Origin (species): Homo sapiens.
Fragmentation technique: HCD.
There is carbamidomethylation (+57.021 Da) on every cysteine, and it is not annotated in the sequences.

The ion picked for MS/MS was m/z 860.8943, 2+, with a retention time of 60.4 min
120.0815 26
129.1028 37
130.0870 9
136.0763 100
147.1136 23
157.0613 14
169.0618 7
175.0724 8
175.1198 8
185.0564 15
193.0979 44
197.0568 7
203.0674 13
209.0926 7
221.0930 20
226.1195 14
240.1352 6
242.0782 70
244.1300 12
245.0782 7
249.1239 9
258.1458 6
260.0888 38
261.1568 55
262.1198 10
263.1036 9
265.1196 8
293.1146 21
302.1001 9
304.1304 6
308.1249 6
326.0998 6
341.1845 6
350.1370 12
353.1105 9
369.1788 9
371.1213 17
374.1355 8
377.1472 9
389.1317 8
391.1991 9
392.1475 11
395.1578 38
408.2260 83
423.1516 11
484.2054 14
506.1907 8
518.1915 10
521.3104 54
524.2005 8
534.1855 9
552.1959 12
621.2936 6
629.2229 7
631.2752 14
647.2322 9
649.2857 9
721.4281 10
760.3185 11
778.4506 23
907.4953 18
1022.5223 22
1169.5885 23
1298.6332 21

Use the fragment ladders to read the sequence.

The precursor has m/z 860.8943 and charge 2+, which gives a neutral mass of 1719.774 Da.

y ions read from the C-terminal end; the starting point is water plus a proton (19.018):
y1 147.1136: +128.0958 = K
y2 261.1568: +114.0432 = N
y3 408.2260: +147.0692 = F
y4 521.3104: +113.0844 = L/I
y6 721.4281: +200.1177 = a gap that fits L/I + S, or T + V (order open)
y7 778.4506: +57.0225 = G
y8 907.4953: +129.0447 = E
y9 1022.5223: +115.0270 = D
y10 1169.5885: +147.0662 = F
y11 1298.6332: +129.0447 = E
MH+ minus the last y ion: 422.15 = a gap (residues unknown)

From a start of one proton (1.007), the b ions read from the N-terminal end:
b2 203.0674: +202.0601 = a gap that fits A + M, or D + S (order open)
b3 260.0888: +57.0214 = G
b4 423.1516: +163.0628 = Y
b5 552.1959: +129.0443 = E

These singly charged ions give only part of the sequence: [gap 202.0601]GYEFDEG[gap 200.1177]LFNK. L is written for L/I.

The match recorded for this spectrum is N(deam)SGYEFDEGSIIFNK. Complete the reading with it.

202.0601: N(deam)S, 202.059 by calculation
200.1177: SI, 200.116 by calculation
Peptide mass: 1719.763 Da (calculated).

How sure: secure, 99%
Fragment assignments:
mz,ion
136.08,imm Y
408.23,y3
242.08,b3-H2O
261.16,y2
521.31,y4
193.10,internal-GY-CO
260.09,b3
395.16,a4
129.10,y1-H2O
120.08,imm F
147.11,y1
778.45,y7
1169.59,y10
1022.52,y9
1298.63,y11
293.11,internal-YE
221.09,internal-GY
907.50,y8
185.06,b2-H2O
203.07,b2
552.20,b5
244.13,y2-NH3
350.14,internal-GYE
423.15,b4
392.15,internal-EFD
721.43,y6
262.12,internal-FN
302.10,internal-DEG
534.19,b5-H2O
130.09,y1-NH3
263.10,internal-FD
391.20,y3-NH3
265.12,internal-YE-CO
389.13,internal-DEGS
374.14,internal-EFD-H2O
175.07,a2
524.20,a5
245.08,internal-DE
258.15,internal-GSI
240.14,internal-GSI-H2O
308.12,internal-SGY